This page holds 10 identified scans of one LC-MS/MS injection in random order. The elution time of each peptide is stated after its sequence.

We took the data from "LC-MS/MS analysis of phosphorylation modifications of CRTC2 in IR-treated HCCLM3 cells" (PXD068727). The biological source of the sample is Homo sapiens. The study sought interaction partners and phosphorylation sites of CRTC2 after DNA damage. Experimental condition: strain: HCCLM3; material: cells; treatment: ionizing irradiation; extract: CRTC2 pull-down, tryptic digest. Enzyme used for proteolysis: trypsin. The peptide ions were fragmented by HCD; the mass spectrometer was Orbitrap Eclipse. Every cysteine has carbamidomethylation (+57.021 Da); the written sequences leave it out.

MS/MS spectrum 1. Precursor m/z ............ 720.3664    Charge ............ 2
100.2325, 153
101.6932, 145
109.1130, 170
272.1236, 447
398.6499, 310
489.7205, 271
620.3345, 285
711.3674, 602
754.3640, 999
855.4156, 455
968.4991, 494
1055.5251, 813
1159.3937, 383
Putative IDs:
  EAAISLTHENAQR	0.99
Peak labels: b3 272.1236, y11 2+ 620.3345, p-H2O 2+ 711.3674, y6 754.3640, y7 855.4156, y8 968.4991, y9 1055.5251
Elution time: 26.3 minutes

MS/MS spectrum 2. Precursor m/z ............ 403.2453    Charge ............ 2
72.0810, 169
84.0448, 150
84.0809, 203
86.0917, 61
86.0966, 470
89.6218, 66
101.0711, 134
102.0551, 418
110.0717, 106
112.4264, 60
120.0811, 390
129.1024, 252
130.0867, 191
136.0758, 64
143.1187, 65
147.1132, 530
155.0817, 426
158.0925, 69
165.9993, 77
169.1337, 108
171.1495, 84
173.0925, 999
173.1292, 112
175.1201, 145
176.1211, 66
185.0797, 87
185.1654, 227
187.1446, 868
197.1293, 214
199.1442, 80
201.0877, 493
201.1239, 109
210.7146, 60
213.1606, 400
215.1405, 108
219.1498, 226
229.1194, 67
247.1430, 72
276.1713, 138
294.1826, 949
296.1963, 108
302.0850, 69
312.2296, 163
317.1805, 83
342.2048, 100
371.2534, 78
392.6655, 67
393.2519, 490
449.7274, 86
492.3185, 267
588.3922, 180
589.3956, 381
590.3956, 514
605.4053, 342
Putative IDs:
  AELVVFK	0.99
Peak labels: immonium V 72.0810, immonium E-H2O 84.0448, immonium K-NH3 84.0809, immonium L/I 86.0966, immonium E 102.0551, immonium F 120.0811, y1-H2O 129.1024, y1-NH3 130.0867, y1 147.1132, VV-CO internal 171.1495, a2 173.0925, LV-CO internal 185.1654, VV internal 199.1442, b2 201.0877, LV internal 213.1606, VF-CO internal 219.1498, VF internal 247.1430, y2-H2O 276.1713, y2 294.1826, LVV internal 312.2296, ELV internal 342.2048, y3 393.2519, y4 492.3185, y5 605.4053
Elution time: 60.6 minutes

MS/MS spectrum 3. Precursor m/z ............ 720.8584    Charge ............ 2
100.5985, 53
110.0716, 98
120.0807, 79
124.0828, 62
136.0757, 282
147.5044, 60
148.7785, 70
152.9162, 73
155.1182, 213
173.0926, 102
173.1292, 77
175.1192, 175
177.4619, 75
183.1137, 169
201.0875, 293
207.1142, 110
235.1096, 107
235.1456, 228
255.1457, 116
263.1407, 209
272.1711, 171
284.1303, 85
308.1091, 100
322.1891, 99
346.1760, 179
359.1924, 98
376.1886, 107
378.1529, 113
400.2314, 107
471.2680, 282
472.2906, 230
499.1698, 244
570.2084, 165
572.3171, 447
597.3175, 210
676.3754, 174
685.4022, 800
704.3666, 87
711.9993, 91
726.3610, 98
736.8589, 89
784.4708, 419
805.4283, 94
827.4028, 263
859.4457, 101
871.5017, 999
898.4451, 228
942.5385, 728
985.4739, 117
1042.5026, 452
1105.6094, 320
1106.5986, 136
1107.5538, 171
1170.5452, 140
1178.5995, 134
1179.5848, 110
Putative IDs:
  VYASGGTEGFPLSR	0.99
Peak labels: immonium F 120.0807, immonium Y 136.0757, y1 175.1192, a2 235.1456, b2 263.1407, y4 472.2906, y6 676.3754, y7 805.4283, y11 1107.5538, y12 1178.5995, b12 1179.5848
Elution time: 65.3 minutes

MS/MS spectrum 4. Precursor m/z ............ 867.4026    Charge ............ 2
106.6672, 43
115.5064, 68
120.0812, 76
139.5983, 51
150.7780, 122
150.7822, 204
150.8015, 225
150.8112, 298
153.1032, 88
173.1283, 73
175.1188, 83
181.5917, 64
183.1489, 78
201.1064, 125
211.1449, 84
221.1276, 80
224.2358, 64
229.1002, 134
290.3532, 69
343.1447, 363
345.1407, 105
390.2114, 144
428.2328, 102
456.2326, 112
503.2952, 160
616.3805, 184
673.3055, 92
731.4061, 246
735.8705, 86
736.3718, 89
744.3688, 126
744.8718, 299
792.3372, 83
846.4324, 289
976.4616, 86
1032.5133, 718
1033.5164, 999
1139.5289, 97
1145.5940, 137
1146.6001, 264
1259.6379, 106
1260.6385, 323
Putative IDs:
  MDPMNIWDDIITNR	0.99
Peak labels: y1 175.1188, PMN internal 343.1447, y3 390.2114, y4 503.2952, y5 616.3805, y6 731.4061, y12 2+ 744.3688, y7 846.4324, y8 1032.5133, y9 1145.5940, y10 1259.6379
Elution time: 121.2 minutes

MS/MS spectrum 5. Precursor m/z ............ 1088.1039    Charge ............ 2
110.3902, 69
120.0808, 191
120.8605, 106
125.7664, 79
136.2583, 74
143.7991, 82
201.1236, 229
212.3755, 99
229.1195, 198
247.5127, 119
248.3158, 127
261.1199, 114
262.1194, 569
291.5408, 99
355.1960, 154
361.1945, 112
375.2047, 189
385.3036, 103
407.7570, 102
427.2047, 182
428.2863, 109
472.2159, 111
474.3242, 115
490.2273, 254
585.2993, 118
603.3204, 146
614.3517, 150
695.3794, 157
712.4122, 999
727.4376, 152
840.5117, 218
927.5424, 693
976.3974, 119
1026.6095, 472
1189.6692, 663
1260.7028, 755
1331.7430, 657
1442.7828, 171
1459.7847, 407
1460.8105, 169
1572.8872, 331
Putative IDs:
  EVFNILQAAYVSKPGAQLAR	0.99
Peak labels: immonium F 120.0808, a2 201.1236, b2 229.1195, FN internal 262.1194, FNI internal 375.2047, b4-H2O 472.2159, b4 490.2273, b5-H2O 585.2993, b5 603.3204, y7-NH3 695.3794, y7 712.4122, y8 840.5117, y9 927.5424, y10 1026.6095, y11 1189.6692, y12 1260.7028, y13 1331.7430, y14-NH3 1442.7828, y14 1459.7847, y15 1572.8872
Elution time: 97.6 minutes

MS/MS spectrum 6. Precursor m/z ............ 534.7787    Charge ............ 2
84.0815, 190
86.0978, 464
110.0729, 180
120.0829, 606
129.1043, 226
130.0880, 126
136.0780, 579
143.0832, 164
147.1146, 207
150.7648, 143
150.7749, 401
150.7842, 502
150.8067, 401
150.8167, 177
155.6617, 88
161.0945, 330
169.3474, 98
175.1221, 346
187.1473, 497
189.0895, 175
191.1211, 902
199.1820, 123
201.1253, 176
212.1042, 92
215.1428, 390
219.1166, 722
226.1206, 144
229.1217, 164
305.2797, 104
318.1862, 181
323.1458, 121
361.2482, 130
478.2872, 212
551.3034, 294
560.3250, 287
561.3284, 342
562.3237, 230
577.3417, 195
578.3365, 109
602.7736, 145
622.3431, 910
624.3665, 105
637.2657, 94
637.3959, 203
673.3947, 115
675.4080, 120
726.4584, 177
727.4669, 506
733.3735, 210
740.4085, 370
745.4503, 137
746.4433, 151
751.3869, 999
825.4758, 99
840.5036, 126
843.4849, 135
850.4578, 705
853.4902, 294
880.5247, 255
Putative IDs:
  AFVEATFQR	0.99
Peak labels: immonium F 120.0829, y1 175.1221, a2 191.1211, b2 219.1166, b3 318.1862, y4 551.3034, y5 622.3431, y6-H2O 733.3735, y6 751.3869, y7 850.4578
Elution time: 57.5 minutes

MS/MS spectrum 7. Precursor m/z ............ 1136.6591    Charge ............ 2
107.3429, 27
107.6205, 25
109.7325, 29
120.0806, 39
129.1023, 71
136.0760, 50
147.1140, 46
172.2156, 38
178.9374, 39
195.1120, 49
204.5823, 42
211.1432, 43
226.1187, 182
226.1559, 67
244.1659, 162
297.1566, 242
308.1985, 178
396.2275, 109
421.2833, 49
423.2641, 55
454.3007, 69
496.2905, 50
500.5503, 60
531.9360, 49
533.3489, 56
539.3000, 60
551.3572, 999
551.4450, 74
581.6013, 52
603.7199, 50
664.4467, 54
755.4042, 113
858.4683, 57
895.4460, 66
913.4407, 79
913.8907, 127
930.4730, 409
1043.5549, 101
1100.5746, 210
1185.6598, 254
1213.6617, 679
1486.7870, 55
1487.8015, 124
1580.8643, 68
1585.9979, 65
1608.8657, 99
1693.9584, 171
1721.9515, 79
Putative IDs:
  RPLEATFDLGIPQAVLPPLPK	0.99
Peak labels: immonium F 120.0806, y1-H2O 129.1023, y1 147.1140, PP internal 195.1120, PL internal 211.1432, PQ internal 226.1187, y2-H2O 226.1559, y2 244.1659, PQA internal 297.1566, LPP internal 308.1985, GIPQ internal 396.2275, LPPL internal 421.2833, y4 454.3007, b4 496.2905, y5 551.3572, y6 664.4467, b14 2+ 755.4042, b8-NH3 913.4407, b8 930.4730, b9 1043.5549, b10 1100.5746, a11 1185.6598, b11 1213.6617, b15 1608.8657, a16 1693.9584, b16 1721.9515
Elution time: 107.5 minutes

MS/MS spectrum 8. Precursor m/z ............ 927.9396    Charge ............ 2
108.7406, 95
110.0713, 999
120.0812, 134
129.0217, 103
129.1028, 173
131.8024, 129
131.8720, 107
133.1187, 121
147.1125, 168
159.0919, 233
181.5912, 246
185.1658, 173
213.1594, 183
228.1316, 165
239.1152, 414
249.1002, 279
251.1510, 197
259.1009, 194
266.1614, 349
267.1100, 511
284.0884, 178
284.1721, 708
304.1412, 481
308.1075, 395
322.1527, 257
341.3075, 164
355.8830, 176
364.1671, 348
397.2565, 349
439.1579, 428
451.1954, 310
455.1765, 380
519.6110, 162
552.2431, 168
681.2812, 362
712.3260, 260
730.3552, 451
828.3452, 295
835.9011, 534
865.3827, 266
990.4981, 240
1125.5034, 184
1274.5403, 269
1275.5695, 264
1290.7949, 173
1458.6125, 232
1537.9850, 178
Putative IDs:
  SPHEGDLEFISMDLHK	0.99
Peak labels: immonium H 110.0713, immonium F 120.0812, y1-H2O 129.1028, y1 147.1125, HE-CO internal 239.1152, HE-H2O internal 249.1002, LH internal 251.1510, y2-H2O 266.1614, HE internal 267.1100, y2 284.1721, b3-H2O 304.1412, b3 322.1527, y3 397.2565, HEGD internal 439.1579, b4 451.1954, y6 730.3552, y14 2+ 835.9011, b8 865.3827, y8 990.4981, b10 1125.5034, b13 1458.6125
Elution time: 77.5 minutes

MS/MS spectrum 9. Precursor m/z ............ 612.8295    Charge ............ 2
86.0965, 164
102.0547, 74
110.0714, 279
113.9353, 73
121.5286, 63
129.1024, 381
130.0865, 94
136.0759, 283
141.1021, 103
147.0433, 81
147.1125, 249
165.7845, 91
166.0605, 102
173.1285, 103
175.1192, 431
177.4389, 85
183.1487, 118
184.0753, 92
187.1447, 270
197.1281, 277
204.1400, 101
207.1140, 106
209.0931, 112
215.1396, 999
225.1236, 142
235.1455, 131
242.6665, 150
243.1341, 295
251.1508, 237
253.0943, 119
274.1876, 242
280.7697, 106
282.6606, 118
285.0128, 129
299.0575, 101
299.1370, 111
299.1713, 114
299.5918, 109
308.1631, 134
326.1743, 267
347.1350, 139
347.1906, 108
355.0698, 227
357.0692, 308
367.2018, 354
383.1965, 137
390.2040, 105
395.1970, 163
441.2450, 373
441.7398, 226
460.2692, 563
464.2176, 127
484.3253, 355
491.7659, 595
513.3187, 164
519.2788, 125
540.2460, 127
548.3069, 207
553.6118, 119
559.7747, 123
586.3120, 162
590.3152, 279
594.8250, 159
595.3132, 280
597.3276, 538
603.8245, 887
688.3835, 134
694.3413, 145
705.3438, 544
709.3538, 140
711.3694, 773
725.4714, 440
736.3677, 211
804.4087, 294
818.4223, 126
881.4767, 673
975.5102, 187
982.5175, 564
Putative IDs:
  ELTGLNHWVR	0.99
Peak labels: immonium L/I 86.0965, a1 102.0547, immonium H 110.0714, y1 175.1192, a2 215.1396, b2-H2O 225.1236, b2 243.1341, y2 274.1876, b3-H2O 326.1743, b7 2+ 383.1965, y7 2+ 441.2450, y3 460.2692, y8 2+ 491.7659, y9 2+ 548.3069, y4 597.3276, p-H2O 2+ 603.8245, y5-NH3 694.3413, y5 711.3694, y7 881.4767, y8 982.5175
Likely co-fragmented peptide: TLKGETTTEAVDAATAEK [z=3] - y1 147.1125, y3 347.1906, y5 519.2788, y6 590.3152, y7 705.3438, y8 804.4087
Elution time: 62.3 minutes

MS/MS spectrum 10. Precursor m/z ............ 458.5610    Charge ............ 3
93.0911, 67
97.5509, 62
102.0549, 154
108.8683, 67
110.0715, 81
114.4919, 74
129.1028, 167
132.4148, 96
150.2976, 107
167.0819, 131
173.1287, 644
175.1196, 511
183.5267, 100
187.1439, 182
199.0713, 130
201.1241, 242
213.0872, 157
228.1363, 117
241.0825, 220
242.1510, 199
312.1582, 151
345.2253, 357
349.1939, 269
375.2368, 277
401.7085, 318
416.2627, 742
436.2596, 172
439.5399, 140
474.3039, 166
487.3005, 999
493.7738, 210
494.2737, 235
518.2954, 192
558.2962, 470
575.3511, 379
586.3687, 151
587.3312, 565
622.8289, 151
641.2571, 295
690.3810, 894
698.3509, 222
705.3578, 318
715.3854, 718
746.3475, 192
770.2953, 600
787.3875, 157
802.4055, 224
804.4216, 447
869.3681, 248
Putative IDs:
  EEEDREVAAAVR	0.99
Peak labels: a1 102.0549, y1 175.1196, b2-H2O 241.0825, VAA internal 242.1510, y3 345.2253, y4 416.2627, y8 2+ 436.2596, y5 487.3005, y9 2+ 493.7738, y9 2+ isotope 494.2737, y10 2+ 558.2962, y6 586.3687, b5-H2O 641.2571, b6-H2O 770.2953, b7-H2O 869.3681
Likely co-fragmented peptide: LNDTVTVR [z=2] - b2 228.1363, y3 375.2368, y4 474.3039, y5 575.3511, y6 690.3810, y7 804.4216
Elution time: 25.5 minutes